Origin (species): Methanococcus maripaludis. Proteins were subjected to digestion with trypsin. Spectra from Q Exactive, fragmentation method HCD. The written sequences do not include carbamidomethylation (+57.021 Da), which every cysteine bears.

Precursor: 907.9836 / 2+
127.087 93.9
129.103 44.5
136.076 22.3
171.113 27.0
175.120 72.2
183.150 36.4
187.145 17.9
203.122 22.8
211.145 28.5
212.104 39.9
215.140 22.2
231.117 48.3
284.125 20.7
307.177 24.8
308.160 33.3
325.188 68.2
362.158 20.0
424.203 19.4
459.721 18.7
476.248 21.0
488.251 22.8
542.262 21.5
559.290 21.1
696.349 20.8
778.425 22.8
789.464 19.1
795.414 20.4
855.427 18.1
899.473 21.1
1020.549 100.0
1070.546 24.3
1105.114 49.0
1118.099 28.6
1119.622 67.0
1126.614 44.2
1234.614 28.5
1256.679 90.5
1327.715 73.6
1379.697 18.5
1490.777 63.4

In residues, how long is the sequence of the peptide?
It has 15 residues.

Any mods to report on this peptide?
No modifications to list.

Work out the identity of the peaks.
mz,ion
175.120,y1
778.425,y6
1020.549,y8
1119.622,y9
1256.679,y10
1327.715,y11
1490.777,y12
212.104,b2
325.188,b3
488.251,b4
559.290,b5
696.349,b6
795.414,b7
307.177,b3-H2O
308.160,b3-NH3
542.262,b5-NH3
899.473,prec-NH3^2
183.150,int PL-CO
211.145,int PL
136.076,immonium Y

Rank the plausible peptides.
NPLYAHVIENLYNVR [high, 99%]

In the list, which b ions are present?
b2, b3, b4, b5, b6 and b7.